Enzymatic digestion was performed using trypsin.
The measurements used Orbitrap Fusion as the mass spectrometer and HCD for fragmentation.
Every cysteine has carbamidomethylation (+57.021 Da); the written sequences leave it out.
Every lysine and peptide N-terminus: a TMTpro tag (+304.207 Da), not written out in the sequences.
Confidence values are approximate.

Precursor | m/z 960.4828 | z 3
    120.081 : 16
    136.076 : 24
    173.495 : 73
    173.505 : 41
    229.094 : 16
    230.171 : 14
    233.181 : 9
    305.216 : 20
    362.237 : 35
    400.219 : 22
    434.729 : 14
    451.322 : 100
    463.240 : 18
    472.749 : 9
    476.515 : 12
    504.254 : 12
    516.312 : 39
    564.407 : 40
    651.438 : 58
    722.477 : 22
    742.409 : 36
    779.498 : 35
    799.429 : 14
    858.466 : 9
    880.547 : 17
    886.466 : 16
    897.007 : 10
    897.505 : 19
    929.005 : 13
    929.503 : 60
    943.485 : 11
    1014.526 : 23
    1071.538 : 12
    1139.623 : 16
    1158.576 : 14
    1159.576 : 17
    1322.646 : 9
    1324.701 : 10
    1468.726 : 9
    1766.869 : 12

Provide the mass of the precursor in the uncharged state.
2878.427 Da. Working: subtract the proton mass 1.00728 from the m/z, then multiply by 3.

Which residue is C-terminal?
Lysine [K].

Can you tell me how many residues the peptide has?
25 residues long.

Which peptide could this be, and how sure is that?
GPGPEGSGAGSYFSGQGSDTGASLK [firm]

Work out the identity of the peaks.
- y1, 451.32
- y2, 564.41
- y3, 651.44
- y4, 722.48
- y5, 779.50
- y6, 880.55
- y9, 1139.62
- y11, 1324.70
- b1, 362.24
- b3, 516.31
- b5, 742.41
- b6, 799.43
- b7, 886.47
- b8, 943.49
- b9, 1014.53
- b10, 1071.54
- b11, 1158.58
- a7, 858.47
- imm F, 120.08
- imm Y, 136.08
- intact tag, 305.22
- b11 13C, 1159.58

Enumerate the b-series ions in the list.
b1, b3, b5, b6, b7, b8, b9, b10 and b11.

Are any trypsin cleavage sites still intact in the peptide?
No, none.

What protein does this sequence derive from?
Transcription factor JunB (Junb, P09450), residues 57 to 81.

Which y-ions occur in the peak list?
y1, y2, y3, y4, y5, y6, y9 and y11.